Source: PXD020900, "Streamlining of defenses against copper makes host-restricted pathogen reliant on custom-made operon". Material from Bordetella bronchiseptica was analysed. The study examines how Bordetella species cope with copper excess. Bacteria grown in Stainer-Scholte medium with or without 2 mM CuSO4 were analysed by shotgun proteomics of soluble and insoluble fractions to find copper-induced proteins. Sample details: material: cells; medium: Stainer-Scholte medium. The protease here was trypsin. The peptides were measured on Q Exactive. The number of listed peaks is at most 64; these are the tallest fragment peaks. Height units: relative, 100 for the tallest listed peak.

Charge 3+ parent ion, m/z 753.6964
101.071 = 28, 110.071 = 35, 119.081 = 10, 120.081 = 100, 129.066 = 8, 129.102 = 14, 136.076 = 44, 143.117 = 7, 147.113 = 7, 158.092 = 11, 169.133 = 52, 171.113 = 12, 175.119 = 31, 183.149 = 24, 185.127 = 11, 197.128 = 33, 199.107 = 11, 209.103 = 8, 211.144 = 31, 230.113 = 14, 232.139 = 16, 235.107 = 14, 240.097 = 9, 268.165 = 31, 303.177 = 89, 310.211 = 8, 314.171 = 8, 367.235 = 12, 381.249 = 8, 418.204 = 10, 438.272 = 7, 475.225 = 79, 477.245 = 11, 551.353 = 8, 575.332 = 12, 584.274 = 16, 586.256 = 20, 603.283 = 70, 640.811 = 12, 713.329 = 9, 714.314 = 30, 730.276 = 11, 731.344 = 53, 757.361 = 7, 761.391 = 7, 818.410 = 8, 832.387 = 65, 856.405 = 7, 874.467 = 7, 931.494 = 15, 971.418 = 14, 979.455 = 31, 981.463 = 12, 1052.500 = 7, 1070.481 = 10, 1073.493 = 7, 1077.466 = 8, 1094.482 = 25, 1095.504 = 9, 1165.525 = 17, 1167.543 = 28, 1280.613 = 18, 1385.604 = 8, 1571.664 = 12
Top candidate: IPVAVAHGEGYADFTQQGDAGR, 0.99
Bond coverage: 19 of 21; Species: Bordetella bronchiseptica; Residues the ladder does not order: V5-A6, G8-E9
Ion assignments: 101.07 immonium Q, 110.07 immonium H, 120.08 immonium F, 129.07 int. AG, 136.08 immonium Y, 143.12 int. VA-CO, 158.09 y1-NH3+, 169.13 int. PV-CO, 171.11 int. VA, 175.12 y1+, 183.15 a2+, 197.13 int. PV, 209.10 int. AH, 211.14 b2+, 230.11 int. TQ, 232.14 y2+, 235.11 int. YA, 268.17 int. PVA, 303.18 y3+, 310.21 b3+, 367.24 int. PVAV, 381.25 b4+, 418.20 y4+, 438.27 int. PVAVA, 475.23 y5+, 551.35 b6+, 575.33 int. PVAVAH, 586.26 y6-NH3+, 603.28 y6+, 640.81 b13++, 713.33 y7-H2O+, 714.31 y7-NH3+, 731.34 y7+, 832.39 y8+, 874.47 b9+, 931.49 b10+, 979.46 y9+, 1073.49 y21++, 1077.47 y10-NH3+, 1094.48 y10+, 1165.53 y11+, 1280.61 b13+, 1385.60 y13+, 1571.66 y15+